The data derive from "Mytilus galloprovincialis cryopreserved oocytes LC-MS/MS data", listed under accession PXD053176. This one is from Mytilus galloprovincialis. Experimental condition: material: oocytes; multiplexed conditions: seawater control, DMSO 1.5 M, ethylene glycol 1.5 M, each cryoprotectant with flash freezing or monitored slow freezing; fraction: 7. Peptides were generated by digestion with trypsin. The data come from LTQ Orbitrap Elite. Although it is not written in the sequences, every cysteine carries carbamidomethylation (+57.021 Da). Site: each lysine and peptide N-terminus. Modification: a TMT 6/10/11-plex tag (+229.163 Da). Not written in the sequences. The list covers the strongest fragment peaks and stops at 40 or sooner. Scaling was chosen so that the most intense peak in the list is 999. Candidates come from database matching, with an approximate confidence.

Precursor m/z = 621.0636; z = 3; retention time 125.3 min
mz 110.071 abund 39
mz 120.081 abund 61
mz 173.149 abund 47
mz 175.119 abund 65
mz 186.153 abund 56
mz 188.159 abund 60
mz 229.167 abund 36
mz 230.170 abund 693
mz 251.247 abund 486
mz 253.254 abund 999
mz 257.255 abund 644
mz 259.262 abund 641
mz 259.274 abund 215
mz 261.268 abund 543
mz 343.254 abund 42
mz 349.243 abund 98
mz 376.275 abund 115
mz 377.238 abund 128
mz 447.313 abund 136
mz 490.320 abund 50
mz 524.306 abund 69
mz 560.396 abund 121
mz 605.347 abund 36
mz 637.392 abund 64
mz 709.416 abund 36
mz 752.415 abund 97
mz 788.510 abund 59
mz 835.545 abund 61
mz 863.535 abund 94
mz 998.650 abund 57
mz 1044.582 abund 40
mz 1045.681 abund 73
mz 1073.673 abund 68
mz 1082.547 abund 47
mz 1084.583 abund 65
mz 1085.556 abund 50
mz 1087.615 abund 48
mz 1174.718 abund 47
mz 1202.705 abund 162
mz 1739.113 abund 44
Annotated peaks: y1 376.275, y2 447.313, y3 560.396, y5 788.510, y7 998.650, b1 377.238, b3 863.535, b5 1073.673, b6 1202.705, a1 349.243, a3 835.545, a5 1045.681, a6 1174.718, F immonium 120.081, whole tag 230.170
Rank 1: FKEPIEVLAK (0.99)
Chemical formula: C80[13C]12H152N15[15N]3O21; Matched intensity: 30%; Bond coverage: 7 of 9; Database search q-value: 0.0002; Protein match: Structural maintenance of chromosome 4 (MGAL_10B012263, A0A8B6ED05); Organism: Mytilus galloprovincialis; Residues the ladder does not order: K2-E3, P4-I5